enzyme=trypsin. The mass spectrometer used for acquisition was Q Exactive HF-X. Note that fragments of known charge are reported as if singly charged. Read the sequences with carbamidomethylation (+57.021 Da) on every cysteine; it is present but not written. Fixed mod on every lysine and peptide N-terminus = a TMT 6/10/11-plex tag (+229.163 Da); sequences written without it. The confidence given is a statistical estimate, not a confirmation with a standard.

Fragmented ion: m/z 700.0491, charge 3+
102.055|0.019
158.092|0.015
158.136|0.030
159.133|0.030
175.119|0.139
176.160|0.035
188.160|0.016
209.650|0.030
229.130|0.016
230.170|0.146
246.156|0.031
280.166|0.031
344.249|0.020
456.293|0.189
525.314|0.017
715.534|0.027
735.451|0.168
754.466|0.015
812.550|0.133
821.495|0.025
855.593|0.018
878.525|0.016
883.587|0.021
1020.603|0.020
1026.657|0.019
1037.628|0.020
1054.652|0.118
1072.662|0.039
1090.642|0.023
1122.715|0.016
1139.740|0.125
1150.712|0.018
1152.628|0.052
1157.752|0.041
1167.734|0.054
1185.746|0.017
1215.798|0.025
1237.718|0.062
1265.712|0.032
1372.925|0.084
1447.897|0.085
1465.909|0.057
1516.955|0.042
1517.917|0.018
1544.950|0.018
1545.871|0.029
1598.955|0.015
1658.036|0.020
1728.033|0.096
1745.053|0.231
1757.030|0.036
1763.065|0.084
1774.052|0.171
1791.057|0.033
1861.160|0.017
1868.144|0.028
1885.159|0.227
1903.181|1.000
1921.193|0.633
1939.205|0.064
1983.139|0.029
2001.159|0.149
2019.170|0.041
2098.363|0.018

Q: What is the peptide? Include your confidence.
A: RKS(ph)AGNIPLS(ph)PLAR
How sure: 99%
Also possible: n/a

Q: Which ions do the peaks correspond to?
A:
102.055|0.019 ?
158.092|0.015 y1-NH3
158.136|0.030 ?
159.133|0.030 ?
175.119|0.139 y1
176.160|0.035 ?
188.160|0.016 ?
209.650|0.030 ?
229.130|0.016 y2-NH3
230.170|0.146 intact tag
246.156|0.031 y2
280.166|0.031 ?
344.249|0.020 ?
456.293|0.189 y4
525.314|0.017 y5-H3PO4
715.534|0.027 a2
735.451|0.168 y7-H3PO4
754.466|0.015 ?
812.550|0.133 b3-H3PO4
821.495|0.025 ?
855.593|0.018 ?
878.525|0.016 ?
883.587|0.021 b4-H3PO4
1020.603|0.020 ?
1026.657|0.019 ?
1037.628|0.020 ?
1054.652|0.118 b6-H3PO4
1072.662|0.039 ?
1090.642|0.023 y11-H3PO4
1122.715|0.016 ?
1139.740|0.125 ?
1150.712|0.018 ?
1152.628|0.052 b6
1157.752|0.041 ?
1167.734|0.054 b7-H3PO4
1185.746|0.017 ?
1215.798|0.025 ?
1237.718|0.062 a7
1265.712|0.032 b7
1372.925|0.084 ?
1447.897|0.085 ?
1465.909|0.057 ?
1516.955|0.042 ?
1517.917|0.018 ?
1544.950|0.018 ?
1545.871|0.029 ?
1598.955|0.015 ?
1658.036|0.020 ?
1728.033|0.096 ?
1745.053|0.231 ?
1757.030|0.036 ?
1763.065|0.084 ?
1774.052|0.171 ?
1791.057|0.033 ?
1861.160|0.017 ?
1868.144|0.028 ?
1885.159|0.227 ?
1903.181|1.000 ?
1921.193|0.633 ?
1939.205|0.064 ?
1983.139|0.029 ?
2001.159|0.149 ?
2019.170|0.041 ?
2098.363|0.018 ?

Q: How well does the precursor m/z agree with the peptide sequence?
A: Theoretical m/z = 700.0495, thus error = -0.6 ppm.

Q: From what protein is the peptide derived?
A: Microtubule-associated serine/threonine-protein kinase 4 (MAST4, O15021), residues 1368 to 1381.

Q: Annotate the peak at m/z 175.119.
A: Ion: y1. m/z: 175.119. Corresponds to the last residue (R), charge 1+.

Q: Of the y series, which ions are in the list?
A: y1, y2 and y4.